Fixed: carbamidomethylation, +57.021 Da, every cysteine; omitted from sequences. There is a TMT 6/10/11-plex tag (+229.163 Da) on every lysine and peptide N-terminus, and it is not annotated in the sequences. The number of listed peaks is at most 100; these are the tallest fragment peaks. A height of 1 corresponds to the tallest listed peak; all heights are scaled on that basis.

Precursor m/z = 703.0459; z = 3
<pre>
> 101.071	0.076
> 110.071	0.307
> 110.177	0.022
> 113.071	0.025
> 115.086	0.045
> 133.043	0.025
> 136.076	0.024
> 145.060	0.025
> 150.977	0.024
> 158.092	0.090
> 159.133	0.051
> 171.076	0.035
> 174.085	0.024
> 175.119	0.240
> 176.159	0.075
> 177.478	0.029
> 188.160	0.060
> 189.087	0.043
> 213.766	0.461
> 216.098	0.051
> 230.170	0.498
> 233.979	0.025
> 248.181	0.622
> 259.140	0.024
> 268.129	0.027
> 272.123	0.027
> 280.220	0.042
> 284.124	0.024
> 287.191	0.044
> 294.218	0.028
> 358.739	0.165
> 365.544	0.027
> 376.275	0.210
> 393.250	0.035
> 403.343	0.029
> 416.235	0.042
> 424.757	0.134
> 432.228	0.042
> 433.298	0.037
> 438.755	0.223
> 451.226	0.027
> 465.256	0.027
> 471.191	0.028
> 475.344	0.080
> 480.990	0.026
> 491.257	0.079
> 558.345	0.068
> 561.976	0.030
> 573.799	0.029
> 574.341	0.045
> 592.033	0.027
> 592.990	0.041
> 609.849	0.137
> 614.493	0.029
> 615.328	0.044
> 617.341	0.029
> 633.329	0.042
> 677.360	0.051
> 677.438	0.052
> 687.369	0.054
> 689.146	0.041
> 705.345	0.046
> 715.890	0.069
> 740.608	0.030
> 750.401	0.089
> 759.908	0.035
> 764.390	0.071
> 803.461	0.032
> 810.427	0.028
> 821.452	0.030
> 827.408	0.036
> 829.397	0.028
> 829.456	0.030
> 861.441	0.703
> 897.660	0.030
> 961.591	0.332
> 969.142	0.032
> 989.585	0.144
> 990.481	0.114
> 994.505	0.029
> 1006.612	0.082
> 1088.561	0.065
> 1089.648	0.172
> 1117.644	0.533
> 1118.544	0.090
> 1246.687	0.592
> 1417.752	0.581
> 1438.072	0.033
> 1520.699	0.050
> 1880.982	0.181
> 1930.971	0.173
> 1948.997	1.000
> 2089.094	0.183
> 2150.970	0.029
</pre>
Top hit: KECIQEPSSVSQTR
Match confidence: almost certain
Molecular formula: C82[13C]8H153N23[15N]2O30S
Theoretical neutral mass: 2106.1145 Da
Intensity explained: 42%
Bonds covered: 10 of 13
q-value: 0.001
Source protein: Utrophin (UTRN, P46939)
Position in protein: 2183-2196
Protein's organism: Homo sapiens
Measured neutral mass: 2106.116 Da
Peptide ends: one end was not made by the enzyme
Stretches of unproven order: S9-V10, S11-T13
Matched peaks: {"175.119": "y1 +R", "491.257": "y4 +SQT", "677.360": "y6 +SV", "764.390": "y7 +S", "861.441": "y8 +P", "990.481": "y9 +E", "1118.544": "y10 +Q", "1520.699": "y13 +ECI", "294.218": "b1++ +K", "358.739": "b2++ +E", "438.755": "b3++ +C", "989.585": "b4 +I", "1117.644": "b5 +Q", "1246.687": "b6 +E", "715.890": "b8++ +PS", "158.092": "y1-NH3", "259.140": "y2-NH3", "615.328": "b6-NH3++", "750.401": "b9-H2O++", "961.591": "a4", "1089.648": "a5", "272.123": "internal PSS", "101.071": "immonium Q", "133.043": "immonium C(cam)", "230.170": "tag ion"}

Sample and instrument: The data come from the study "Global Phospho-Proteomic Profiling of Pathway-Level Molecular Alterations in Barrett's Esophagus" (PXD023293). Sampled organism(s): Homo sapiens. Sample details: material: esophageal biopsy; multiplexed: Barrett's esophagus, paired adjacent normal and non-Barrett's control biopsies. The digest was prepared with trypsin. Acquired on Q Exactive HF-X. The software merged each recognised isotope cluster into one peak at charge 1.